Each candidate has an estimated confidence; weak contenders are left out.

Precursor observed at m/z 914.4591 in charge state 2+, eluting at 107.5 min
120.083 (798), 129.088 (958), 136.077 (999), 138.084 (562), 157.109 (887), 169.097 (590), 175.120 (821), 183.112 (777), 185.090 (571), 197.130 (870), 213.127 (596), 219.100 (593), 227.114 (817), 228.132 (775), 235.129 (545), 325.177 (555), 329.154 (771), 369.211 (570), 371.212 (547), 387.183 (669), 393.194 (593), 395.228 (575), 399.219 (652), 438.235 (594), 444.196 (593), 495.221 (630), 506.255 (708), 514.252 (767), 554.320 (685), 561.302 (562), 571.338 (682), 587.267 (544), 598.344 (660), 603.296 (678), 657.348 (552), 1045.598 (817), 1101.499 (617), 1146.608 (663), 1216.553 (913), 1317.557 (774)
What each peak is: 136.077 (immonium Y) | 1216.553 (y10) | 157.109 (y1-H2O) | 175.120 (y1) | 1317.557 (y11) | 1101.499 (y9) | 393.194 (y3)
Leading candidate: LGVQLTDSEYVVMSMR (90%)
PTMs: none | Chemical formula: C78H130N20O26S2 | Calculated monoisotopic mass: 1826.8907 Da | Mass error: +7.1 ppm | Explained intensity: 20% | Bonds covered: 5 of 15 | Protein's organism: Corynebacterium glutamicum | Neutral mass: 1826.904 Da | Residues whose order the peaks leave open: L1-L5, S8-M13, S14-M15

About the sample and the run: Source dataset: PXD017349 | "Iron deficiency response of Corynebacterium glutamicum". This sample is of Corynebacterium glutamicum ATCC 13032 origin. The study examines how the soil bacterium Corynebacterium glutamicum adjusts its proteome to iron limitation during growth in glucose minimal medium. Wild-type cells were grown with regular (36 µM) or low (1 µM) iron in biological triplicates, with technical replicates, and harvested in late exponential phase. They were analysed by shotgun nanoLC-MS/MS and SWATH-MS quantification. The sample: strain: ATCC 13032; genotype: wild type; material: cells; medium: glucose minimal medium; time: late exponential phase; treatment: regular iron; dose: 36 µM iron. Digest: trypsin. Source instrument: TripleTOF 6600.